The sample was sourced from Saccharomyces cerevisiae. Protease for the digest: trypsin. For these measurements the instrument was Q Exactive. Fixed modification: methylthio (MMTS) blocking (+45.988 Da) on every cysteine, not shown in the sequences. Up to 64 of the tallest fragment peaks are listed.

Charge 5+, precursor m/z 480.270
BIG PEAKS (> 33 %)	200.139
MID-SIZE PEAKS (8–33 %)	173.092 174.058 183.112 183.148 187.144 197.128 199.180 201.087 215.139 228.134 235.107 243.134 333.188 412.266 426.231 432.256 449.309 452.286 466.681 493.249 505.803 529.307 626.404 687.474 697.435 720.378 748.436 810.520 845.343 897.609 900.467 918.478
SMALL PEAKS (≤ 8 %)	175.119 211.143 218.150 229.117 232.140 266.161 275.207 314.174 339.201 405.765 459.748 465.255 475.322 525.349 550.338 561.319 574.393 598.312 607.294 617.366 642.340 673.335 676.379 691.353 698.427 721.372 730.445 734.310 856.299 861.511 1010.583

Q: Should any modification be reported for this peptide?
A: Negative.

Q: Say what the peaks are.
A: 275.207 = y2 +KK | 412.266 = y3 +H | 525.349 = y4 +L | 697.435 = y6 +AT | 810.520 = y7 +L | 405.765 = y7++ | 505.803 = y9++ +AE | 228.134 = b2 +NI | 493.249 = b5 +AGH | 607.294 = b6 +N | 720.378 = b7 +I | 918.478 = b9 +PT | 561.319 = y10-H2O++ | 900.467 = b9-H2O | 721.372 = b14-NH3++ | 200.139 = a2 | 465.255 = a5 | 173.092 = internal AT | 183.148 = internal IP-CO | 187.144 = internal TL-CO | 197.128 = internal TL-H2O | 201.087 = internal EA | 211.143 = internal IP | 215.139 = internal TL | 243.134 = internal LE | 266.161 = internal HK | 426.231 = internal NIPT

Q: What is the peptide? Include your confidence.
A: NIAGHNIPTLNLEAELATLHKK (almost certain)
Apparently also in the isolation window: NLIDSPILVSLKK (3+), giving 475.322 = y4 | 574.393 = y5 | 687.474 = y6 | 897.609 = y8